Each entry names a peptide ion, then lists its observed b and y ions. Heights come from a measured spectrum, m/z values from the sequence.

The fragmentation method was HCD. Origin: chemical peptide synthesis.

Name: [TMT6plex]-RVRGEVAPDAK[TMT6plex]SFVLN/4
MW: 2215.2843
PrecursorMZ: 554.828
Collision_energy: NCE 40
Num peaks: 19
133.06 74 y1
246.14 29 y2
276.51 3 b5+++
321.22 5 b3++
333.21 5 b7+++
349.73 3 b4++
386.27 3 b1
403.90 15 b9+++
414.26 21 b5++
427.58 10 b10+++
463.79 11 b6++
499.31 36 b7++
546.67 51 b11+++
575.68 89 b12+++
605.35 74 b9++
624.70 100 b13+++
640.87 4 b10++
657.72 33 b14+++
695.42 3 b15+++

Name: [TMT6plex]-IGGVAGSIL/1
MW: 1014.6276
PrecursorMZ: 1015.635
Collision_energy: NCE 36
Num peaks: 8
343.25 61 b1
400.28 19 b2
457.30 38 b3
556.37 80 b4
627.40 51 b5
684.42 35 b6
771.46 100 b7
884.54 51 b8

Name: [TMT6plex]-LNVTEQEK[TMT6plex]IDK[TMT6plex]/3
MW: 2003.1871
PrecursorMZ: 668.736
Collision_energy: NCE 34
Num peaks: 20
343.25 40 b1
376.28 100 y1
457.30 30 b2
481.33 35 y4++
491.30 20 y2
545.85 10 y5++
556.37 15 b3
604.39 20 y3
609.88 25 y6++
657.41 10 b4
674.40 10 y7++
700.91 20 b8++
724.92 20 y8++
757.45 10 b9++
774.46 10 y9++
786.46 10 b5
814.97 35 b10++
831.48 30 y10++
914.51 5 b6
1043.56 5 b7

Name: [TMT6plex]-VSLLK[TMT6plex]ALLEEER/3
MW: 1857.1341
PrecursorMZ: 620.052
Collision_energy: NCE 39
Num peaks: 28
175.12 82 y1
304.16 100 y2
329.24 39 b1
416.27 27 b2
433.20 28 y3
500.35 50 b5++
529.35 30 b3
535.87 78 b6++
562.25 10 y4
592.41 79 b7++
608.86 11 y8++
642.44 22 b4
648.95 44 b8++
665.40 12 y9++
675.33 16 y5
713.48 63 b9++
721.94 13 y10++
765.46 61 y11++
778.00 48 b10++
788.41 15 y6
842.52 36 b11++
859.45 33 y7
999.70 3 b5
1070.73 2 b6
1183.82 2 b7
1216.71 8 y8
1329.79 4 y9
1529.91 7 y11

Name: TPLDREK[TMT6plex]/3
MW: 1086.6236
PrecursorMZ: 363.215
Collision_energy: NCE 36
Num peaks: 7
199.11 2 b2
331.21 34 y3++
376.28 14 y1
388.73 28 y4++
445.27 100 y5++
493.80 27 y6++
505.32 13 y2

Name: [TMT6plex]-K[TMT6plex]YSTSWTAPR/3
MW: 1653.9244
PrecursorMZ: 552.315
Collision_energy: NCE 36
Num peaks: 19
175.12 100 y1
272.17 34 y2
294.22 27 b1++
343.21 14 y3
375.75 18 b2++
419.27 43 b3++
444.26 27 y4
469.79 28 b4++
513.31 51 b5++
606.34 58 b6++
630.34 34 y5
656.87 94 b7++
692.39 63 b8++
717.37 53 y6
740.91 31 b9++
818.42 24 y7
905.45 33 y8
1025.60 10 b5
1068.51 40 y9

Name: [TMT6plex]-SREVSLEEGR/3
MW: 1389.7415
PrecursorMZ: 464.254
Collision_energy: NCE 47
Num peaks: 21
175.12 56 y1
232.14 100 y2
237.16 36 b2++
301.68 20 b3++
317.20 18 b1
351.21 6 b4++
361.18 43 y3
394.73 28 b5++
451.27 8 b6++
473.30 2 b2
490.23 26 y4
515.79 12 b7++
580.31 1 b8++
602.35 2 b3
603.31 15 y5
608.82 3 b9++
690.34 23 y6
701.41 1 b4
788.45 4 b5
789.41 7 y7
918.45 4 y8

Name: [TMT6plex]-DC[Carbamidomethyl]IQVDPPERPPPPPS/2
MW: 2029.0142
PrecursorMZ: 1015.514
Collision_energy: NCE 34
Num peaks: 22
203.10 3 y2
300.16 9 y3
345.20 13 b1
397.21 16 y4
494.26 7 y5
505.23 16 b2
591.31 15 y6
618.31 11 b3
720.36 2 b10++
746.37 21 b4
768.89 1 b11++
845.44 9 b5
865.94 1 b13++
876.46 2 y8
914.47 1 b14++
960.47 75 b6
973.51 2 y9
1070.56 100 y10
1185.59 2 y11
1284.66 1 y12
1412.72 2 y13
1439.72 2 b10

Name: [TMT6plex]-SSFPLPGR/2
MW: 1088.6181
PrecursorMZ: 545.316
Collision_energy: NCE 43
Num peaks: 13
175.12 41 y1
232.14 2 y2
270.17 2 y5++
317.20 16 b1
329.19 28 y3
404.23 34 b2
442.28 3 y4
539.33 24 y5
551.30 100 b3
648.36 14 b4
686.40 6 y6
761.44 24 b5
773.43 9 y7

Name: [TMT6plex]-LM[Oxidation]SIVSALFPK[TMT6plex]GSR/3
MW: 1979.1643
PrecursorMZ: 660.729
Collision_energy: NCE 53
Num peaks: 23
175.12 26 y1
262.15 4 y2
319.17 9 y3
343.25 100 b1
387.25 7 y5++
460.78 3 y6++
490.29 8 b2
552.84 4 y8++
577.32 11 b3
596.36 2 y9++
645.89 2 y10++
676.43 2 y4
690.41 6 b4
773.48 12 y5
789.47 2 b5
876.51 2 b6
903.53 4 b13++
920.55 5 y6
947.54 1 b7
1033.64 3 y7
1104.67 2 y8
1191.70 6 y9
1290.77 2 y10

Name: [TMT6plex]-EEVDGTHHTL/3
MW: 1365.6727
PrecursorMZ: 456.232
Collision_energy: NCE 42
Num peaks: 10
132.10 7 y1
233.15 5 y2
359.21 67 b1
370.21 9 y3
488.26 100 b2
587.32 12 b3
702.35 14 b4
759.37 7 b5
780.36 2 y7
860.42 7 b6